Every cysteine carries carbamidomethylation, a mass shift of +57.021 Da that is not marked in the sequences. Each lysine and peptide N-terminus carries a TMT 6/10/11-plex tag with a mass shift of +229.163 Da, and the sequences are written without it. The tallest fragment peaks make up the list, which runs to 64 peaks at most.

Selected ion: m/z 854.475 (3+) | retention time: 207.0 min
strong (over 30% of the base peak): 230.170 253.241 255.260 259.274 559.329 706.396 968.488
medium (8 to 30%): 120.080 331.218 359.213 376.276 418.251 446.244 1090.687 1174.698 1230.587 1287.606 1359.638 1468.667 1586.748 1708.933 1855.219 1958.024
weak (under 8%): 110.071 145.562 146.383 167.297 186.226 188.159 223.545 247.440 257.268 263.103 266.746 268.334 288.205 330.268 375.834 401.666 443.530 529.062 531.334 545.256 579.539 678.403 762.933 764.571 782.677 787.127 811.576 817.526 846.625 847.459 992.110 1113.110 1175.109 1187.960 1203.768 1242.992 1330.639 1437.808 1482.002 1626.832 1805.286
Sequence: ESLFFDFDGAIDELKK - 0.99
Modified residues: only the fixed ones; Formula: C111[13C]12H188N21[15N]3O34; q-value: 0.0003; Source protein: VWFA domain-containing protein (MGAL_10B041648, A0A8B6HQZ2); Position in protein: 670-685; Protein's organism: Mytilus galloprovincialis; Measured neutral mass: 2560.403 Da
Explained peaks:
376.276: y(1)
846.625: y(3)
1090.687: y(5)
1203.768: y(6)
1708.933: y(11)
359.213: b(1)
446.244: b(2)
559.329: b(3)
706.396: b(4)
968.488: b(6)
1230.587: b(8)
1287.606: b(9)
1586.748: b(12)
331.218: a(1)
418.251: a(2)
531.334: a(3)
678.403: a(4)
120.080: F immonium
230.170: cleaved tag

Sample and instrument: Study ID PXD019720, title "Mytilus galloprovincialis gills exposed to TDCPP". Sample organism: Mytilus galloprovincialis. Recorded for this sample: run type: fraction series; material: gills; mixed conditions: control, solvent control (acetone) and TDCPP 10 µg/L at 7 and 28 days; extract: high pH reversed-phase peptide fraction; fraction: fraction 5. The proteins had been digested by trypsin. Data were collected on LTQ Orbitrap Elite.